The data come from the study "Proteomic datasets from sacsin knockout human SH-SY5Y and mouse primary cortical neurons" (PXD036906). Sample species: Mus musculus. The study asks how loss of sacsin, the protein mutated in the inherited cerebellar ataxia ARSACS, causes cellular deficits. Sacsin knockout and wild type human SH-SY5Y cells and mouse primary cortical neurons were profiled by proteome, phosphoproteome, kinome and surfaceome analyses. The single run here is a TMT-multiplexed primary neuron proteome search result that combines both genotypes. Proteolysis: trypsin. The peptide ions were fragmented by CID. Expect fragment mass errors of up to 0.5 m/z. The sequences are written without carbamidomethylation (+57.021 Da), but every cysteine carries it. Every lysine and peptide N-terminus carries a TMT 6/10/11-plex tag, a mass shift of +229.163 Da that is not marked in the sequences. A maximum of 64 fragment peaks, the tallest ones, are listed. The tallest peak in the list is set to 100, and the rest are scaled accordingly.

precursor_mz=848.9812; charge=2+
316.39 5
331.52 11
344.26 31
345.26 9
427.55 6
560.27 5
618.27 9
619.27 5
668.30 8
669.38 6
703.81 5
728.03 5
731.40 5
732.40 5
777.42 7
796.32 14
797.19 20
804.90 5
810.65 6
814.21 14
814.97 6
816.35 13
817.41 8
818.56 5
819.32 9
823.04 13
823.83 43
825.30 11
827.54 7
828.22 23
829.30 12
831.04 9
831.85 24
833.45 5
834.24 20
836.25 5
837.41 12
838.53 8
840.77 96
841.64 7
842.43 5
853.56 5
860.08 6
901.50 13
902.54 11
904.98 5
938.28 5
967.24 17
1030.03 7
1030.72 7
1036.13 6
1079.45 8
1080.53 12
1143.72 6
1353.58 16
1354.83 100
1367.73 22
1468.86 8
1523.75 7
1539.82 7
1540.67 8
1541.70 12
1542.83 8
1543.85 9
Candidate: NPNLQGLLSAEGVR, 0.99
Mods: only the fixed ones | Precursor mass error: +0.5 ppm | Matched intensity: 29% | Bond coverage: 6 of 13 | Protein: Protein misato homolog 1 (Msto1, Q2YDW2) | Protein positions: 112-125 | Protein's organism: Mus musculus
Matched peaks: 618.27 is y6, 731.40 is y7, 901.50 is y9, 1353.58 is y13, 344.26 is b1, 668.30 is b4, 796.32 is b5, 853.56 is b6, 1079.45 is b8, 827.54 is y8-NH3, 836.25 is b6-NH3, 316.39 is a1, 825.30 is a6, 840.77 is precursor-NH3++, 619.27 is y6 M+1